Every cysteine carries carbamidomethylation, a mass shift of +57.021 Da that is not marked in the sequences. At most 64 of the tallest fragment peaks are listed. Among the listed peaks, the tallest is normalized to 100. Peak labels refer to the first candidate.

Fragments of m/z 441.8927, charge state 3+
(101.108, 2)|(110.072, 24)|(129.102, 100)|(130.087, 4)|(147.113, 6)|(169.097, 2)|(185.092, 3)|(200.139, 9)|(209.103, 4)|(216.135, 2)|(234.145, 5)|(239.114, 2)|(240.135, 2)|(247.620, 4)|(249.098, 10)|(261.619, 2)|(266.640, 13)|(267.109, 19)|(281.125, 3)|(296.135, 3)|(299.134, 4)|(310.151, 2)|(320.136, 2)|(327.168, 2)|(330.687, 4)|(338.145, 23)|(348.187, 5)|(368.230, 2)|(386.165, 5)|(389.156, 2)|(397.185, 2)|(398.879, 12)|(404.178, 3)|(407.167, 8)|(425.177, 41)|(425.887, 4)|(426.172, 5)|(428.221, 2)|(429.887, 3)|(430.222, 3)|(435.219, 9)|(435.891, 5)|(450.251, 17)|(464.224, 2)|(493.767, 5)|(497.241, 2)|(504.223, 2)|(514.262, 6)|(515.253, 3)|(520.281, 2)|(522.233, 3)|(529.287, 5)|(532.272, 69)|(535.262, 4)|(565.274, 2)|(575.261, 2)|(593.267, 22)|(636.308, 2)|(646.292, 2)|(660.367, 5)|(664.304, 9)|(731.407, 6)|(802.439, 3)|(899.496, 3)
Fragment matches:
101.108: Imm-K
110.072: Imm-H
129.102: y1-18
130.087: y1-17
147.113: y1
169.097: int(PA)
185.092: int(SP)
200.139: int(AK)
209.103: int(HA)
216.135: y2-18
234.145: y2
239.114: a2
240.135: int(PAA)
249.098: b2-18
261.619: b5^2
266.640: y5^2
267.109: b2
281.125: int(PSN-18)
296.135: int(HAS)
299.134: int(PSN)
310.151: a3
320.136: b3-18
327.168: int(ASPA)
330.687: y6^2
338.145: b3
348.187: y3
368.230: int(PAAK)
386.165: int(PSNS)
397.185: a4
398.879: y12^3
407.167: b4-18
425.177: b4
435.219: y4
435.891: precursor-18^3
450.251: y9^2
493.767: y10^2
504.223: b5-18
514.262: y5-18
520.281: y11-18^2
522.233: b5
529.287: y11^2
532.272: y5
565.274: a6
575.261: b6-18
593.267: b6
636.308: a7
646.292: b7-18
660.367: y6
664.304: b7
731.407: y7
802.439: y8
899.496: y9
Call: [Acetyl]-SHASPAAKPSNSK (confident)
Modifications: acetylation on the N-terminus
Intensity explained: 93%
Backbone bonds with an ion: 12 of 12
Protein: Peptidyl-prolyl cis-trans isomerase D (Ppid, Q9CR16)
Residues: 2-14
Taxon: Mus musculus

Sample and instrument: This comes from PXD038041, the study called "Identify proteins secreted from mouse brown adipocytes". The sample is from Mus musculus. The sample: strain: immortalized brown preadipocytes; material: conditioned medium of differentiated brown adipocytes; medium: serum-free medium, 24 h; extract: 3-kDa concentrated secreted proteins, in-gel tryptic digest. Protease used: trypsin. The spectra were recorded on Q Exactive.